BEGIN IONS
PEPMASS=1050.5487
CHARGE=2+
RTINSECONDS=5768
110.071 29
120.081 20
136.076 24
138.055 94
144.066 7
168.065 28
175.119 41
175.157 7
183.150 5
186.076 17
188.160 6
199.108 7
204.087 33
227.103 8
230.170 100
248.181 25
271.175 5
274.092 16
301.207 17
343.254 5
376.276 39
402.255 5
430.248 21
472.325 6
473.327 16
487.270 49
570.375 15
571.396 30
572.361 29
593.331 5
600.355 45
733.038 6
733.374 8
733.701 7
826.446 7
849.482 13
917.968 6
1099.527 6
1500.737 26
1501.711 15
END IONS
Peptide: (tmt)-AEGIPEFYDYDVALIR [99%]
Elemental formula: C95[13C]4H147N20[15N]O29; Theoretical neutral mass: 2099.0778 Da; Error: +2.4 ppm; Intensity explained: 52%; Bonds covered: 9 of 15; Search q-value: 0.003; From protein: Complement factor B (CFB, A0ABI7YSR0); Residues: 566-581; Protein's organism: Felis catus; Precursor neutral mass: 2099.083 Da; Stretches of unproven order: P5-E6, F7-D9, Y10-D11, A13-I15
Labelled peaks: 120.081 imm(F), 136.076 imm(Y), 175.119 y1, 230.170 whole tag, 271.175 y2-17, 301.207 b1, 402.255 a2, 430.248 b2, 472.325 y4, 487.270 b3, 571.396 y5, 572.361 a4, 600.355 b4, 826.446 b6, 849.482 y7, 1500.737 y12

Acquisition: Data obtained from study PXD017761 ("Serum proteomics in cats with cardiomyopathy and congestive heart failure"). This sample is of Felis catus origin. Sample conditions: material: serum. Proteins were proteolysed with trypsin. Instrument used: Q Exactive.